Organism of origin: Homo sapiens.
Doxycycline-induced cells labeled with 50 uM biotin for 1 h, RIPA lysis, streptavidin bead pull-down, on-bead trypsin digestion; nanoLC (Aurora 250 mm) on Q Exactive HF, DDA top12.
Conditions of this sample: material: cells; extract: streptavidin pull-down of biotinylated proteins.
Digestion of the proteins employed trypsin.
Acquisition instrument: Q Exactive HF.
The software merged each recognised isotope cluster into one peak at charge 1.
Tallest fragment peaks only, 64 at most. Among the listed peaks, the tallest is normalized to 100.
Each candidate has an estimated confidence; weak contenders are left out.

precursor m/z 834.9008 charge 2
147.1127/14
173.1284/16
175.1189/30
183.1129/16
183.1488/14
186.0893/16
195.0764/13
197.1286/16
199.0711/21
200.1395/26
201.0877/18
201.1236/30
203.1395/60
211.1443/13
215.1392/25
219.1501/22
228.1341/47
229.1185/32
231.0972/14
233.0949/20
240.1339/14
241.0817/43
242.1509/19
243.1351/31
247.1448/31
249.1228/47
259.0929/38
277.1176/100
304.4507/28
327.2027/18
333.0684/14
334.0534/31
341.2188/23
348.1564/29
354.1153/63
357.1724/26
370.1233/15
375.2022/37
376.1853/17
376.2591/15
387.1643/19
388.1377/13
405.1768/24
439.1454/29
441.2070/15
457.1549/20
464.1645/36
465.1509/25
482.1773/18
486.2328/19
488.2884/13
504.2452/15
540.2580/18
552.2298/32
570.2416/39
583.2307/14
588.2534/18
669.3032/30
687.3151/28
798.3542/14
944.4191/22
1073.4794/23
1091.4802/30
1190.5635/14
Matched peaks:
203.1395: y2 +AL
259.0929: b2 +EE
388.1377: b3 +E
588.2534: b5 +SL
687.3151: b6 +V
944.4191: b8 +EQ
1091.4802: b9 +F
1190.5635: b10 +V
241.0817: b2-H2O
370.1233: b3-H2O
457.1549: b4-H2O
570.2416: b5-H2O
669.3032: b6-H2O
798.3542: b7-H2O
1073.4794: b9-H2O
231.0972: a2
348.1564: int FEA
375.2022: int QFV
376.1853: int VFE
387.1643: int EQF-H2O
405.1768: int EQF
504.2452: int VEQF
Match: EEESLVEQFVFEAL
Certainty: very high, 99%
Elemental formula: C76H113N15O27
Intensity explained: 35%
Cleavages seen: 8 of 13
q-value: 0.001
Protein: DNA-dependent protein kinase catalytic subunit (PRKDC, P78527)
Protein positions: 1091-1104
Measured neutral mass: 1667.787 Da
Residues the ladder does not order: S4-L5, E7-Q8, F11-E12, A13-L14